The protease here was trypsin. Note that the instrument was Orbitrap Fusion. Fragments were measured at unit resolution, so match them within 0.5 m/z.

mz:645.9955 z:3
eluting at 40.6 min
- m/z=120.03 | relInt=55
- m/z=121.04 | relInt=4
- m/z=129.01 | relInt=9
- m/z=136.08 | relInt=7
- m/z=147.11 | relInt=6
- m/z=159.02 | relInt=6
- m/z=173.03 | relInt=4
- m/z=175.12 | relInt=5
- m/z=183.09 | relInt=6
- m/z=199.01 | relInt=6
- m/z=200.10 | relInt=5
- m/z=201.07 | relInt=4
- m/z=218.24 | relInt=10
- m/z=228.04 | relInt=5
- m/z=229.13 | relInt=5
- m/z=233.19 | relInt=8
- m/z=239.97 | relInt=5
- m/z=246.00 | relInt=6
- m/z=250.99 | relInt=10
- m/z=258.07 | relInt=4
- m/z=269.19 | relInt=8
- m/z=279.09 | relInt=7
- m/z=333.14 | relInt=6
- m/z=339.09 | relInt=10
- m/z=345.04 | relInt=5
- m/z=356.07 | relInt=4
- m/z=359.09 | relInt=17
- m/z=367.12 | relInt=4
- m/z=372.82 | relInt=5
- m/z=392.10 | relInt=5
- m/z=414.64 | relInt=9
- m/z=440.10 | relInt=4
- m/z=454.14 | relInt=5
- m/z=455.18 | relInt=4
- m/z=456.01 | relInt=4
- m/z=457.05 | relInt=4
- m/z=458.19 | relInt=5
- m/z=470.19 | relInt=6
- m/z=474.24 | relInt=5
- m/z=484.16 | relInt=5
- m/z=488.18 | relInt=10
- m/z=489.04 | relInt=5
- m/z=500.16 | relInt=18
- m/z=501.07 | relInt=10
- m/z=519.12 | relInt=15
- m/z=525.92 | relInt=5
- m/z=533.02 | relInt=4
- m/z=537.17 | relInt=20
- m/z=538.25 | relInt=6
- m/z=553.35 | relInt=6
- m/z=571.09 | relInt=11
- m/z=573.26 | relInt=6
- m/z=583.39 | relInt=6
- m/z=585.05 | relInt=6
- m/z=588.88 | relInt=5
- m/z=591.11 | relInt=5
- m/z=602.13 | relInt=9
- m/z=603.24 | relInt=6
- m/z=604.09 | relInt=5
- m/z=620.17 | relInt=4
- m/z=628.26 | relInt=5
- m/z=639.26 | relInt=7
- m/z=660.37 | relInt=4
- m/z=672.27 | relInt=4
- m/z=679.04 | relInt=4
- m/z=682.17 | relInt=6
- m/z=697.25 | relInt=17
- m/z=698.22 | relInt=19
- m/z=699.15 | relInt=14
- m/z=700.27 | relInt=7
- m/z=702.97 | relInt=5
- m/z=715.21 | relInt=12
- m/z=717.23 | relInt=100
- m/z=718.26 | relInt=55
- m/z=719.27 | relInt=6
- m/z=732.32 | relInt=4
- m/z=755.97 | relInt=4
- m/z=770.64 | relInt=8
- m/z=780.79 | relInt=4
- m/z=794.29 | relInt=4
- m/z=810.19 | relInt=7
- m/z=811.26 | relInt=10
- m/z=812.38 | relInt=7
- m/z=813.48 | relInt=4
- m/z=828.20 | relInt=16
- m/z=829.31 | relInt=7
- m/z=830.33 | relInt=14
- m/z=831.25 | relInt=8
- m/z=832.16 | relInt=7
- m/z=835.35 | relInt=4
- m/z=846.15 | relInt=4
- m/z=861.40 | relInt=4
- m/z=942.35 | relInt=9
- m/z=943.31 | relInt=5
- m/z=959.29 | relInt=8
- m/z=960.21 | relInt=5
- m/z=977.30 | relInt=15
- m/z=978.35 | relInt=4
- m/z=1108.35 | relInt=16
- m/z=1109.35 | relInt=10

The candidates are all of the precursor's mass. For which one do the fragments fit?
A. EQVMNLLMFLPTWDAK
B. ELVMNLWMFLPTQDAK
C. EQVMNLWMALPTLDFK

Answer: A, EQVMNLLMFLPTWDAK. Matched b and y ions by option: 17 for A, 6 for B and 5 for C.

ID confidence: confident, 99%
Fragment annotation: 717.23 -> y(6); 120.03 -> imm. F; 718.26 -> y(6) 13C; 698.22 -> b(6)-NH3; 359.09 -> y(6)²⁺; 697.25 -> b(6)-H2O; 1108.35 -> y(9); 828.20 -> b(7); 519.12 -> y(4); 977.30 -> y(8); 830.33 -> y(7); 715.21 -> b(6); 811.26 -> b(7)-NH3; 488.18 -> b(4); 1109.35 -> y(9) 13C; 339.09 -> b(3)-H2O; 602.13 -> b(5); 129.01 -> y(1)-H2O; 942.35 -> b(8)-NH3; 414.64 -> b(7)²⁺; 959.29 -> b(8); 831.25 -> y(7) 13C; 829.31 -> b(7) 13C; 333.14 -> y(3); 159.02 -> imm. W; 943.31 -> b(8)-NH3 13C; 239.97 -> b(2)-H2O; 960.21 -> b(8) 13C; 258.07 -> b(2); 978.35 -> y(8) 13C; 620.17 -> y(5)